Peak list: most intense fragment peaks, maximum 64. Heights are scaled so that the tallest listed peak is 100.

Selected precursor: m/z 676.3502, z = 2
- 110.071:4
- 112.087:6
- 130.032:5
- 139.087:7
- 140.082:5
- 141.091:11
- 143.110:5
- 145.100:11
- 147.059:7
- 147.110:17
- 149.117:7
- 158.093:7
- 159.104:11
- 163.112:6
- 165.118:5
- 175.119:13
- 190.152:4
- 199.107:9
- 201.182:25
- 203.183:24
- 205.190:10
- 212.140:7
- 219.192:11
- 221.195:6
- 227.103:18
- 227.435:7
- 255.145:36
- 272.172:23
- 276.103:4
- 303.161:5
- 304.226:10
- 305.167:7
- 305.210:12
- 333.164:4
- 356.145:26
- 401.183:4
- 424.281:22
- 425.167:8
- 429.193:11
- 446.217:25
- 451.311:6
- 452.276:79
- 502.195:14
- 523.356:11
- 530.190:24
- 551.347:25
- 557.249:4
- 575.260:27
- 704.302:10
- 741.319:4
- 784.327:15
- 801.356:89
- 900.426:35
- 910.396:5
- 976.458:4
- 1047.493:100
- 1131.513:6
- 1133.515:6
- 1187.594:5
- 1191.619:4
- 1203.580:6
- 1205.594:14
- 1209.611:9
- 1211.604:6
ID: [+304.2054]-FVPEEC[+71.0371]PR
Conf.: probable
Precursor error: -3.7 ppm | Share of listed intensity explained: 56%
Annotation:
112.09 → R-17 immonium
158.09 → y1-17
175.12 → y1
199.11 → PE-28 internal
227.10 → PE internal
255.15 → y2-17
272.17 → y2
305.21 → intact tag
356.15 → PEE internal
401.18 → y6^2
424.28 → a1
429.19 → y3-17
446.22 → y3
452.28 → b1
523.36 → a2
530.19 → PEEC[+71.0371] internal
551.35 → b2
557.25 → y4-18
575.26 → y4
704.30 → y5
784.33 → y6-17
801.36 → y6
900.43 → y7

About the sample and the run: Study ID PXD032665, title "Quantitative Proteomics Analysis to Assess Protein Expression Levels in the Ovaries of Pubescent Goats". Taxon: Capra hircus. Recorded for this sample: strain: Anhui white goat; material: ovary; itraq mix: prepubertal and pubertal ovaries. Proteolytic enzyme: trypsin. MS/MS acquired on Q Exactive HF.